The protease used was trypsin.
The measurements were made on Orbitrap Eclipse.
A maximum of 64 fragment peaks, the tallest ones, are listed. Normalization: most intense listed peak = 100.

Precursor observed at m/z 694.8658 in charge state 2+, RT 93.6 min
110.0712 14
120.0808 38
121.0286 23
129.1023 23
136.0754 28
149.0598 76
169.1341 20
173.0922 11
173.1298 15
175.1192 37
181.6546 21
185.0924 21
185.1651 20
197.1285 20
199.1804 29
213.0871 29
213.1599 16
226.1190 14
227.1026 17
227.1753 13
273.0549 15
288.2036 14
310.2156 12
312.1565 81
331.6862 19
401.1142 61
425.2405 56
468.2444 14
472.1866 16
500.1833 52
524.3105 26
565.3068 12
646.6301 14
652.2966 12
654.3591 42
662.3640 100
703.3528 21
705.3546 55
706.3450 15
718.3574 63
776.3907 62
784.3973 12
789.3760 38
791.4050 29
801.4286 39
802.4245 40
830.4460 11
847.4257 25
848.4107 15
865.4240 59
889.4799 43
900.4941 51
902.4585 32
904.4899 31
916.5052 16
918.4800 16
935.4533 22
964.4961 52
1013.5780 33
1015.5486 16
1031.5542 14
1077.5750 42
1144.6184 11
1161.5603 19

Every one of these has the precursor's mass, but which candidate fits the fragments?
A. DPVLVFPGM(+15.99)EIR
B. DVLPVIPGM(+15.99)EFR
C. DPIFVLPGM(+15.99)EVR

(A)
Matched ions (b and y): 10 for A, 5 for B and 3 for C.

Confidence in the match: 95%
Runners-up: DPVLVFP(+15.99)GMEIR (5%)
Assigned peaks for the leading candidate:
  175.1192 y(1) +R
  288.2036 y(2) +I
  718.3574 y(6)
  865.4240 y(7) +F
  964.4961 y(8) +V
  1077.5750 y(9) +L
  213.0871 b(2) +DP
  312.1565 b(3) +V
  425.2405 b(4) +L
  524.3105 b(5) +V
  654.3591 y(6)-CH4SO
  801.4286 y(7)-CH4SO
  900.4941 y(8)-CH4SO
  1013.5780 y(9)-CH4SO
  185.0924 a(2)
  310.2156 int PVL
  120.0808 Imm-F